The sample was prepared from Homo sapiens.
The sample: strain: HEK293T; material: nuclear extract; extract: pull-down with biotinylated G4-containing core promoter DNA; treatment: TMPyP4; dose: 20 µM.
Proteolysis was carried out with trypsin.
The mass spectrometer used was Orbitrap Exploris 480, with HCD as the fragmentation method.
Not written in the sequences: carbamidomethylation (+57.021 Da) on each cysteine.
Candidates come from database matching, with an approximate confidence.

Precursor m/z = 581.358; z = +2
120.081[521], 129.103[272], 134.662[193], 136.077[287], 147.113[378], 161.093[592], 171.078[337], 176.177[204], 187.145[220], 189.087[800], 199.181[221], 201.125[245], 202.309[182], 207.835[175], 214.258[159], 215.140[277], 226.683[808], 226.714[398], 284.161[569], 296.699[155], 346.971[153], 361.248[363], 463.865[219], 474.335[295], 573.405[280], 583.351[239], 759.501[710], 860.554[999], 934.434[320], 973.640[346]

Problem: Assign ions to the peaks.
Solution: y1-H2O (129.103), y1 (147.113), a2 (161.093), b2-H2O (171.078), int LT-CO (187.145), b2 (189.087), int SL (201.125), int LT (215.140), b3-H2O (284.161), y3 (361.248), y4 (474.335), y5 (573.405), y7 (759.501), y8 (860.554), y9 (973.640)

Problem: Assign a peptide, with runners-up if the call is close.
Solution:
- TSLTSVVLTLK (secure, 99%)

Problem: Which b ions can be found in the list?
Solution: b2.

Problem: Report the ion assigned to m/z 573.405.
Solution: Ion: y5. m/z: 573.405. Corresponds to the last 5 residues (VLTLK), charge 1+.

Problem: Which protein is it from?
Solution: Probable ATP-dependent RNA helicase DHX40 (DHX40, Q8IX18), residues 429 to 439.